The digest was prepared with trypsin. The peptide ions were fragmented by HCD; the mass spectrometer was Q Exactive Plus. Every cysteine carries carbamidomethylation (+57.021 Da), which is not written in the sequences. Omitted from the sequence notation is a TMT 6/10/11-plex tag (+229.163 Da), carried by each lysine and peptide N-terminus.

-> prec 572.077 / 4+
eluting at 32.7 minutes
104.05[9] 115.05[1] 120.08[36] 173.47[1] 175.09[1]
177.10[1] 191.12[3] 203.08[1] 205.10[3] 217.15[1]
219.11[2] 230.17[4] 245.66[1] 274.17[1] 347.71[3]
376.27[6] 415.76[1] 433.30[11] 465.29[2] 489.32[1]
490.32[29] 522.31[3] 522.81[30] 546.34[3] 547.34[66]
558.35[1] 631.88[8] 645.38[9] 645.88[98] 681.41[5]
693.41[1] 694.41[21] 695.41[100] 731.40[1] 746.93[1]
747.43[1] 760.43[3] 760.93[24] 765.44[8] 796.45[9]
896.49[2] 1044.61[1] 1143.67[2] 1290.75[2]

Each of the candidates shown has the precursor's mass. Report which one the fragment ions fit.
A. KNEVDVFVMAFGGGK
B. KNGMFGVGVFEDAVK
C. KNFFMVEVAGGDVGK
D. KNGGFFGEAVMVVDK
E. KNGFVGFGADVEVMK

A fits best.

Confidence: 99%
Marked peaks: 376.27 = y1 +K, 433.30 = y2 +G, 217.15 = y2++, 490.32 = y3 +G, 245.66 = y3++, 547.34 = y4 +G, 274.17 = y4++, 694.41 = y5 +F, 347.71 = y5++, 765.44 = y6 +A, 896.49 = y7 +M, 415.76 = b3++ +KNE, 465.29 = b4++ +V, 1044.61 = b5 +D, 522.81 = b5++, 1143.67 = b6 +V, 1290.75 = b7 +F, 645.88 = b7++, 695.41 = b8++ +V, 760.93 = b9++ +M, 796.45 = b10++ +A, 115.05 = int. GG, 175.09 = int. MA-CO, 177.10 = int. FG-CO, 191.12 = int. AF-CO, 203.08 = int. MA, 205.10 = int. FG, 219.11 = int. AF, 104.05 = immonium M, 120.08 = immonium F, 230.17 = intact tag